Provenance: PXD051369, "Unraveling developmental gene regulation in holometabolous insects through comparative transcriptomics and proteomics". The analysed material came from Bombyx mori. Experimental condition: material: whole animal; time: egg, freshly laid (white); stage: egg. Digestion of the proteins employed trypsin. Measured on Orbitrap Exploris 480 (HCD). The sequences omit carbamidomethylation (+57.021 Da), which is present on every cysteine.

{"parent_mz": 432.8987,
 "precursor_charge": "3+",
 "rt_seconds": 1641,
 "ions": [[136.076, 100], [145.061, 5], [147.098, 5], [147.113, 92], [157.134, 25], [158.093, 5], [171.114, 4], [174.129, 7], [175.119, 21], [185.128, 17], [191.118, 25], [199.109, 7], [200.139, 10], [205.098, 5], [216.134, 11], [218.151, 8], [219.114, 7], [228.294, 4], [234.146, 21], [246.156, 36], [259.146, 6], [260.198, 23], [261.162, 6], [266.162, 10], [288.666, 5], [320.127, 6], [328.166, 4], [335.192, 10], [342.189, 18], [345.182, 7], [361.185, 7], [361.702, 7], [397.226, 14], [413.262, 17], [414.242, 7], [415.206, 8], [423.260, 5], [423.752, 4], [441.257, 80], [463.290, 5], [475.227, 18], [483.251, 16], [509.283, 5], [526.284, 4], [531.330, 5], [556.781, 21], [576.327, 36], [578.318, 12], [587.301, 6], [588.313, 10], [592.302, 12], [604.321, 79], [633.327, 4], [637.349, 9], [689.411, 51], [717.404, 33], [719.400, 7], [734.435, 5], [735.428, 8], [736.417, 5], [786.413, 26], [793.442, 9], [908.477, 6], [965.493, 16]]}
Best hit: IAFGDSKDKTSK (confident, 99%)
Modified residues: none
Theoretical neutral mass: 1295.6721 Da
Mass error: +1.6 ppm
Cleavages seen: 10 of 11
Residues whose order the peaks leave open: S6-K7
What each peak is: 147.113: y1 | 157.134: a2 | 185.128: b2 | 216.134: y2-H2O | 234.146: y2 | 320.127: int(FGD) | 335.192: y3 | 397.226: y7 2+ | 463.290: y4 | 483.251: y9 2+ | 556.781: y10 2+ | 578.318: y5 | 592.302: y11 2+ | 793.442: y7 | 908.477: y8 | 965.493: y9
Likely also present: RGQVYLK [z=2] - 260.198: y2 | 342.189: b3 | 423.260: y3 | 441.257: b4 | 604.321: b5 | 717.404: b6